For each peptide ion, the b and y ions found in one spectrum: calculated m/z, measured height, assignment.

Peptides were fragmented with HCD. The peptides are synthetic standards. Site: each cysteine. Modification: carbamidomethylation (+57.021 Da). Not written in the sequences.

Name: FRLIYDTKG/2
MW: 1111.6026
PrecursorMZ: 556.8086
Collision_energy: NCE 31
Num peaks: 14
204.134 19 y2
304.177 4 b2
305.182 46 y3
404.721 2 b6^2
417.261 2 b3
420.209 3 y4
455.245 1 b7^2
519.293 2 b8^2
530.345 12 b4
583.272 3 y5
693.408 12 b5
808.435 100 b6
809.440 31 y7
909.483 37 b7

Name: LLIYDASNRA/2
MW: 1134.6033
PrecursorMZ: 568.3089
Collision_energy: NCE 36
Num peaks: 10
227.175 70 b2
246.156 2 y2
340.259 4 b3
360.199 3 y3
447.231 18 y4
518.268 72 y5
633.295 56 y6
796.358 100 y7
909.442 65 y8
1022.527 8 y9

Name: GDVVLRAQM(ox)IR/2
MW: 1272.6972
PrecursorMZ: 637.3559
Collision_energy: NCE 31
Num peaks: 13
175.119 20 y1
272.124 18 b3
288.203 3 y2
371.193 8 b4
435.238 1 y3
493.758 3 b9^2
551.332 100 y9^2
634.334 7 y5
640.378 4 b6
711.415 1 b7
839.473 6 b8
986.509 4 b9
1099.593 3 b10

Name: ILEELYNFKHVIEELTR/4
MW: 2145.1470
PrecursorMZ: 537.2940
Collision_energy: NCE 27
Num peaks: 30
175.119 2 y1
227.175 29 b2
276.167 3 y2
356.218 3 b3
380.714 2 y6^2
389.251 4 y3
430.248 2 y7^2
462.919 1 b11^3
485.261 3 b4
498.777 4 y8^2
516.944 4 y12^3
518.293 8 y4
554.638 9 y13^3
562.825 4 y9^2
597.653 14 y14^3
636.359 5 y10^2
640.667 100 y15^3
644.340 5 b10^2
647.336 29 y5
678.362 89 y16^3
693.380 15 y11^2
693.874 16 b11^2
760.420 17 y6
761.408 7 b6
774.912 26 y12^2
831.454 20 y13^2
859.488 4 y7
895.975 17 y14^2
960.497 4 y15^2
996.547 3 y8

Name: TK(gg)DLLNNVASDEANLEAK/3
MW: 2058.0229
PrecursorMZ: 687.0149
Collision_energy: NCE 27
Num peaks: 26
147.113 3 y1
218.150 6 y2
343.198 1 b5^2
344.193 4 b2
347.193 5 y3
400.219 7 b6^2
445.217 1 y8^2
457.241 34 b7^2
459.220 2 b3
460.277 5 y4
506.775 14 b8^2
524.251 2 y10^2
542.293 2 b9^2
572.304 9 b4
574.320 8 y5
645.357 14 y6
685.388 20 b5
774.399 13 y7
799.431 25 b6
889.426 18 y8
913.474 55 b7
976.458 59 y9
1012.542 6 b8
1047.495 100 y10
1083.579 2 b9
1146.564 4 y11

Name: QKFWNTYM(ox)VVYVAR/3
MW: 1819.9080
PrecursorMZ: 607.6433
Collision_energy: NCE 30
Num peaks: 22
175.119 11 y1
246.156 8 y2
257.161 2 b2
345.224 19 y3
403.203 2 b6^2
404.229 5 b3
427.234 5 y7^2
484.735 2 b7^2
508.288 91 y4
508.765 5 y8^2
558.253 7 b8^2
590.309 5 b4
607.356 100 y5
704.352 5 b5
706.425 69 y6
788.387 8 b12^2
805.399 7 b6
853.460 41 y7
968.462 5 b7
1016.523 5 y8
1115.498 3 b8
1117.571 1 y9

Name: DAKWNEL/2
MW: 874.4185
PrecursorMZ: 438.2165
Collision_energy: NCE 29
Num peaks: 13
132.102 100 y1
187.071 37 b2
261.145 5 y2
308.148 4 b5^2
315.166 12 b3
372.669 12 b6^2
375.187 3 y3
501.246 17 b4
561.267 3 y4
615.289 65 b5
689.362 36 y5
744.331 64 b6
760.399 2 y6